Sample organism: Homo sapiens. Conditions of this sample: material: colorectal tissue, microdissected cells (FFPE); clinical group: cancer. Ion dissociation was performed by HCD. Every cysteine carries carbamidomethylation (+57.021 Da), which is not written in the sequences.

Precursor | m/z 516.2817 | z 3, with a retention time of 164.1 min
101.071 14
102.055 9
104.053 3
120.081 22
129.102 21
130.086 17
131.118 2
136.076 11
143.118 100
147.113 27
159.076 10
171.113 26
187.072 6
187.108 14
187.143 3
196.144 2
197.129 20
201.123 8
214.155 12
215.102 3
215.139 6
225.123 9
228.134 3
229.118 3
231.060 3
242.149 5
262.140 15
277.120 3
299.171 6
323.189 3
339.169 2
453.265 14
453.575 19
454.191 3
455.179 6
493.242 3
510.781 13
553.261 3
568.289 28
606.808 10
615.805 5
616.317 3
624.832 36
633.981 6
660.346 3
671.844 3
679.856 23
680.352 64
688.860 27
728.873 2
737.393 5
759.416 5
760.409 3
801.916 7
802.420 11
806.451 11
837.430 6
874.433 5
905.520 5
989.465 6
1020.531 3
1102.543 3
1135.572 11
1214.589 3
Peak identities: 147.113 = y(1) +K, 262.140 = y(2) +D, 806.451 = y(6), 905.520 = y(7) +V, 453.265 = y(7)^2+, 510.781 = y(8)^2+ +D, 1135.572 = y(9) +D, 568.289 = y(9)^2+, 624.832 = y(10)^2+ +L, 688.860 = y(11)^2+ +Q, 171.113 = b(2) +AV, 299.171 = b(3) +Q, 129.102 = y(1)-H2O, 130.086 = y(1)-NH3, 616.317 = y(10)-NH3^2+, 679.856 = y(11)-H2O^2+, 680.352 = y(11)-NH3^2+, 143.118 = a(2), 187.108 = DV-CO internal, 201.123 = LD-CO internal, 214.155 = QL-CO internal, 215.102 = DV internal, 228.134 = VQ internal, 229.118 = LD internal, 231.060 = DD internal, 242.149 = QL internal, 101.071 = imm Q, 120.081 = imm F
Assignment: AVQLDDVFRQLDK
Reliability: 0.99
Competing matches: n/a
Modifications: none | Cleavages seen: 8 of 12